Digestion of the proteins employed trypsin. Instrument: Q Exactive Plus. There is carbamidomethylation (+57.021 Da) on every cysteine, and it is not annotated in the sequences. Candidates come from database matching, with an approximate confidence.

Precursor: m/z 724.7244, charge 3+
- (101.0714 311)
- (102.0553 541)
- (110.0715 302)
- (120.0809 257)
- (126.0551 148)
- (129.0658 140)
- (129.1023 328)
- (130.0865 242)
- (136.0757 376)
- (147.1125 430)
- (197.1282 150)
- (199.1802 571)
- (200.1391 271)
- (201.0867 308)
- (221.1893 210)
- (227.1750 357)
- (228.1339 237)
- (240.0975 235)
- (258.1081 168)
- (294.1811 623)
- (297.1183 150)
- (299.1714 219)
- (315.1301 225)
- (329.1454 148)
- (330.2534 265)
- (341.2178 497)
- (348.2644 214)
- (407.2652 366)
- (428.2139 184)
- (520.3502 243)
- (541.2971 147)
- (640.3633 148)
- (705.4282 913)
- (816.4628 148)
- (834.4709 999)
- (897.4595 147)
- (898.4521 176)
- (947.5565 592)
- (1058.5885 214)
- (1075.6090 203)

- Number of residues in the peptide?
  19 residues long.

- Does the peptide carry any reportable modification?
  No, none.

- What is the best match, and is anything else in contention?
  1) LLNIDAQEAEQLEGQLLFK [99%]

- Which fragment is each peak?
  {"101.0714": "Q immonium", "102.0553": "E immonium", "120.0809": "F immonium", "129.1023": "y1-H2O", "130.0865": "y1-NH3", "147.1125": "y1", "199.1802": "a2", "200.1391": "LN-CO internal", "201.0867": "EA internal", "227.1750": "b2", "228.1339": "LN internal", "240.0975": "QE-H2O internal", "258.1081": "QE internal", "294.1811": "y2", "299.1714": "GQL internal", "315.1301": "DAQ internal", "329.1454": "AQE internal", "341.2178": "b3", "407.2652": "y3", "428.2139": "IDAQ internal", "520.3502": "y4", "640.3633": "b6", "705.4282": "y6", "816.4628": "y7-H2O", "834.4709": "y7", "897.4595": "b8", "947.5565": "y8", "1058.5885": "y9-NH3", "1075.6090": "y9"}